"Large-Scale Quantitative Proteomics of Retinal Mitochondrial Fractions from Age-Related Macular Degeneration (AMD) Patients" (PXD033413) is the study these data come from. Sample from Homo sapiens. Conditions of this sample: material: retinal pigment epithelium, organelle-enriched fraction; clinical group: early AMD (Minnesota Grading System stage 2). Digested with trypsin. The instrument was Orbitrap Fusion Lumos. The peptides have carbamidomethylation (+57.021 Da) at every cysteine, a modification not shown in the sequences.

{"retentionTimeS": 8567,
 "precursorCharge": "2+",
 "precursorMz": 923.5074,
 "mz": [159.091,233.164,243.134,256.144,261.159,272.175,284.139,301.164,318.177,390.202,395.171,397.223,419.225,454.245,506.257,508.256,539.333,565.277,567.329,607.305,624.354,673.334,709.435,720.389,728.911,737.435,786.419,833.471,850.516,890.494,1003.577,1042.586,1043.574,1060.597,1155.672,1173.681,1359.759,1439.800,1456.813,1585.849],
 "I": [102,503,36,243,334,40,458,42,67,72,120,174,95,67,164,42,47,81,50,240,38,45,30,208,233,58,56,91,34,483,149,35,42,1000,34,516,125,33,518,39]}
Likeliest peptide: FLEPWLGLGLLTSTGNK (prob. 99%)
Modified residues: none; Formula: C87H136N20O24; Calculated monoisotopic mass: 1845.0036 Da; Error: -1.8 ppm; Bond coverage: 14 of 16; Taxon: Homo sapiens; Order taken from the database: F1-L2, N16-K17
Assignments: 318.177 -> y3, 419.225 -> y4, 506.257 -> y5, 607.305 -> y6, 720.389 -> y7, 833.471 -> y8, 890.494 -> y9, 1003.577 -> y10, 1060.597 -> y11, 1173.681 -> y12, 1359.759 -> y13, 1456.813 -> y14, 728.911 -> y14²⁺, 261.159 -> b2, 390.202 -> b3, 673.334 -> b5, 786.419 -> b6, 1585.849 -> b15, 1042.586 -> y11-H2O, 1043.574 -> y11-NH3, 1155.672 -> y12-H2O, 1439.800 -> y14-NH3, 233.164 -> a2, 243.134 -> internal LE, 256.144 -> internal PW-CO, 284.139 -> internal PW, 397.223 -> internal PWL, 454.245 -> internal PWLG, 567.329 -> internal PWLGL, 624.354 -> internal PWLGLG, 159.091 -> W immonium